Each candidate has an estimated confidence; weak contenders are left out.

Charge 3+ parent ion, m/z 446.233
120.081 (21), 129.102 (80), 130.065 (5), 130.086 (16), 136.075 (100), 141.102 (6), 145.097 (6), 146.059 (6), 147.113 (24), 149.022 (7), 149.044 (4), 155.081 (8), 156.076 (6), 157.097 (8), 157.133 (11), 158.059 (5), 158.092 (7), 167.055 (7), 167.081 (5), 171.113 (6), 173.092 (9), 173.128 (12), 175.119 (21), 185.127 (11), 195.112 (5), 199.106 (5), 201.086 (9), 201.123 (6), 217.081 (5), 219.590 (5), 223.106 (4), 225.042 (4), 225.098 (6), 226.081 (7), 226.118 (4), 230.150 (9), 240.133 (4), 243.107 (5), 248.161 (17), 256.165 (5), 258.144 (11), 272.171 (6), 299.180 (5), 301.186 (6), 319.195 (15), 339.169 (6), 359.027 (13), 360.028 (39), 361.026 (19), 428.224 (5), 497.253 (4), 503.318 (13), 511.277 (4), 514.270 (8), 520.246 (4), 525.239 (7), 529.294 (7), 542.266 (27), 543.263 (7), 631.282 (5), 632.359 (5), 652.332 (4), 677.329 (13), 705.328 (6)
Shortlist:
* AARENYEAIATK (99%)
Modified residues: none; Formula: C57H93N17O20; Monoisotopic mass: 1335.6783 Da; Explained intensity: 50%; Source protein: Meiotic sister chromatid recombination protein 1 (ALT_1736, A0AAN4T7K6); Residues: 124-135
Assigned peaks:
- y1-H2O, 129.102
- y1-NH3, 130.086
- immonium Y, 136.075
- y1, 147.113
- y2-H2O, 230.150
- y2, 248.161
- internal-AIA, 256.165
- b3, 299.180
- y3-H2O, 301.186
- y3, 319.195
- b4, 428.224
- y5, 503.318
- a5, 514.270
- b5-NH3, 525.239
- b5, 542.266
- y6, 632.359
- a6, 677.329
- b6, 705.328

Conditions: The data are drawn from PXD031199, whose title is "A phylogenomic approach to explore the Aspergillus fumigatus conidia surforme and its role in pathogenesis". The proteins were cleaved with trypsin. Instrument | Q Exactive HF.